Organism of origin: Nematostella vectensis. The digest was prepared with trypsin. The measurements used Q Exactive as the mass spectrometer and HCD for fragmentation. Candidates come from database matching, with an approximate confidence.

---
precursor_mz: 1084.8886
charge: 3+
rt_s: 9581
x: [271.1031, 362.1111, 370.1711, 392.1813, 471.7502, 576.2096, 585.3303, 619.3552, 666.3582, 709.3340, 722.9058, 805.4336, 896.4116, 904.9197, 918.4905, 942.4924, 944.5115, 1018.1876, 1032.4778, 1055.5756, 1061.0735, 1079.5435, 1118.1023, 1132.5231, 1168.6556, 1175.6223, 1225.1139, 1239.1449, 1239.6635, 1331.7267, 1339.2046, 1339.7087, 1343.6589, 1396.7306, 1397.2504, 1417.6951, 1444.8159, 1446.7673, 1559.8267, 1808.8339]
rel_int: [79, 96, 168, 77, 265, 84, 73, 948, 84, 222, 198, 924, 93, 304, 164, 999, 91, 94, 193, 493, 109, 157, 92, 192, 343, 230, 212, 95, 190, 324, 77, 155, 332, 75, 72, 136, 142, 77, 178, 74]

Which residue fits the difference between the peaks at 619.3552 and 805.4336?
The two peaks differ by 186.0784; this matches tryptophan (W), residue mass 186.0793.

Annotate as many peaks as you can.
y5 619.3552, y6 +W 805.4336, y7 +H 942.4924, y7²⁺ 471.7502, y8 +I 1055.5756, y9 +L 1168.6556, y10 +Y 1331.7267, y10²⁺ 666.3582, y11 +L 1444.8159, y11²⁺ 722.9058, y12 +D 1559.8267, y14²⁺ +YL 918.4905, y17²⁺ +GLD 1061.0735, y20²⁺ +KDL 1239.1449, y22²⁺ +SL 1339.2046, y23²⁺ +D 1396.7306, b3 +SNC[Carbamidomethyl] 362.1111, b5 +VD 576.2096, b10 1132.5231, b13²⁺ +GLD 709.3340, b16 +YLD 1808.8339, b16²⁺ 904.9197, b16-NH3²⁺ 896.4116, internal LDY 392.1813, y22²⁺+i 1339.7087

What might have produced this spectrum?
SNC[Carbamidomethyl]VDSLKDLGLDYLDLYLIHWPLSFR
Reliability: very high, 99%
Also possible: -